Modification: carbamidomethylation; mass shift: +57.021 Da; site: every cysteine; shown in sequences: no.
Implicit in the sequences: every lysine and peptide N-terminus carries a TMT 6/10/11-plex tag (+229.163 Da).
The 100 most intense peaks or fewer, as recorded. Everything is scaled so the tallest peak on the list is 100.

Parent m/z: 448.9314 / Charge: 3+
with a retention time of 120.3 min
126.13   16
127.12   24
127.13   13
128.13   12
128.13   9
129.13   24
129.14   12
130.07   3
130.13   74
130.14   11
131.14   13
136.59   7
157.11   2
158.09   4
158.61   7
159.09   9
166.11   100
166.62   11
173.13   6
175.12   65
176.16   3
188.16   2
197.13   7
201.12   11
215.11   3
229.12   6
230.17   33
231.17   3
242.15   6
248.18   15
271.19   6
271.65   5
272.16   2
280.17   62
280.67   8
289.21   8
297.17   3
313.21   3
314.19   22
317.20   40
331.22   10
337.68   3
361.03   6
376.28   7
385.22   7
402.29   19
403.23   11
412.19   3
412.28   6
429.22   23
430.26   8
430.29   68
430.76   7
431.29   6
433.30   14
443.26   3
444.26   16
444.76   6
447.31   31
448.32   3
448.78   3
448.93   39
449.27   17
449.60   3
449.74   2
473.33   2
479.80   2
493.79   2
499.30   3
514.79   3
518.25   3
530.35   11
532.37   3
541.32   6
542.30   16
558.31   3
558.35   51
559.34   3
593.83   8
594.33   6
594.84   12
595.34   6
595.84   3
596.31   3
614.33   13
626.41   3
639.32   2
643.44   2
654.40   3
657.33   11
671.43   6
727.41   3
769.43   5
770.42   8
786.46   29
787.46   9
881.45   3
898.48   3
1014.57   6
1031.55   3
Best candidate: SLQLDLDRR
Posterior probability: 0.99
Mods: only the fixed ones | Theoretical neutral mass: 1343.7724 Da | Precursor mass error: -0.0 ppm | Explained intensity: 78% | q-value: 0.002 | From protein: Laminin subunit beta-3 (LAMB3, Q13751) | Organism: Homo sapiens | Observed mass: 1343.772 Da | Cleavage: one end was not made by the enzyme | Residues whose order the peaks leave open: L6-D7
Assigned peaks: y1 175.12, y2 331.22, y2^2+ 166.11, y4^2+ 280.17, y5^2+ 337.68, y8^2+ 514.79, b1 317.20, b2 430.29, b3 558.35, b4 671.43, b5 786.46, b7 1014.57, y1-18 157.11, y1-17 158.09, y2-18 313.21, y2-17 314.19, y3-17 429.22, y3-17^2+ 215.11, y4-17 542.30, y4-17^2+ 271.65, y5-17 657.33, y6-17 770.42, y6-18^2+ 385.22, y7-17 898.48, b2-18 412.28, b3-17 541.32, b4-17 654.40, b5-17 769.43, a1 289.21, a2 402.29, a3 530.35, a4 643.44, prec-17^3+ 443.26, prec^3+ 448.93, internal-LD-28 201.12, internal-LD 229.12, internal-LQ 242.15, intact tag 230.17, reporter ion 126.13, reporter ion 127.12, reporter ion 127.13, reporter ion 128.13, reporter ion 128.13, reporter ion 129.13, reporter ion 129.14, reporter ion 130.13, reporter ion 130.14, reporter ion 131.14, y2^2+ 13C 166.62, intact tag 13C 231.17, y4-17^2+ 13C 272.16, y4^2+ 13C 280.67, b2 13C 431.29, prec^3+ 13C 449.27, prec^3+ 13C2 449.60, b5 13C 787.46

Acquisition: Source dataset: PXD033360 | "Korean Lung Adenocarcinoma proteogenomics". Biological source: Homo sapiens. The protease here was trypsin. MS2 spectra: HCD, acquired on Q Exactive.